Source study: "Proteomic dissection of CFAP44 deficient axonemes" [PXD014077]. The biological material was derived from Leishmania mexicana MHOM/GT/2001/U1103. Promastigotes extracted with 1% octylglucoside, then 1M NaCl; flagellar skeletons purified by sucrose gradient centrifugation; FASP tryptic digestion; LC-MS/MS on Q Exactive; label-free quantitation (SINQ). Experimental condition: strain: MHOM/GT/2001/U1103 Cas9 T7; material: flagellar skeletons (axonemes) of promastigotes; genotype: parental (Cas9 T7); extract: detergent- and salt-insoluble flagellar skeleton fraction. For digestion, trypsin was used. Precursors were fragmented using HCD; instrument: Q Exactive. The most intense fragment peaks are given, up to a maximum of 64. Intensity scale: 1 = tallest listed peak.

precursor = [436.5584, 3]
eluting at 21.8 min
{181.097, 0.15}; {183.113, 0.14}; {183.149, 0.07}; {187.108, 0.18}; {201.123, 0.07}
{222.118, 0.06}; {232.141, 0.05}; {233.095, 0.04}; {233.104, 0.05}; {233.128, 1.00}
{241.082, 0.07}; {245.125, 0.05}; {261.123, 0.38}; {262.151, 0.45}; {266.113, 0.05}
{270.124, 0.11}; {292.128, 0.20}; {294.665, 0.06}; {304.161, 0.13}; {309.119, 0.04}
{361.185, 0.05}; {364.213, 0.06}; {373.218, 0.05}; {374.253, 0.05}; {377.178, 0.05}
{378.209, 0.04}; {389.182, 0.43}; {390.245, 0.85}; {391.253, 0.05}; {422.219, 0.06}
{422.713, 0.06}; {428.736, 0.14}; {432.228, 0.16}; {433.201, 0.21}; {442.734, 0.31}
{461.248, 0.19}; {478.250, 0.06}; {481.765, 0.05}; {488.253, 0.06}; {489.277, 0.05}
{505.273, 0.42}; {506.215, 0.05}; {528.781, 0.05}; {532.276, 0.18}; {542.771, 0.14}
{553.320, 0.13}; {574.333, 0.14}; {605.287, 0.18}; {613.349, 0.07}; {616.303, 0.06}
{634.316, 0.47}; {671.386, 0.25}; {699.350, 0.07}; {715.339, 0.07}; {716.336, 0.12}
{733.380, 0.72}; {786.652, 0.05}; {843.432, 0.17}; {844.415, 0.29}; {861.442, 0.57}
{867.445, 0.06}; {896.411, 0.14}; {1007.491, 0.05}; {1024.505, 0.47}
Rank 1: SVPYQVEDSRK
Confidence: 0.99
Modifications: none | Monoisotopic mass: 1306.6517 Da | Bond coverage: 7 of 10 | Source protein: Flagellar attachment zone protein 1 conserved domain-containing protein (LMXM_25_1060, E9AXI5) | Position in protein: 388-398 | Organism: Leishmania mexicana | Neutral mass: 1306.653 Da | Stretches of unproven order: S1-V2, S9-K11
Fragment annotation:
m/z 390.25: y3
m/z 505.27: y4
m/z 634.32: y5
m/z 733.38: y6
m/z 861.44: y7
m/z 1024.51: y8
m/z 187.11: b2
m/z 373.22: y3-NH3
m/z 616.30: y5-H2O
m/z 843.43: y7-H2O
m/z 844.42: y7-NH3
m/z 422.22: y7-H2O 2+
m/z 422.71: y7-NH3 2+
m/z 389.18: PYQ internal
m/z 488.25: VPYQ internal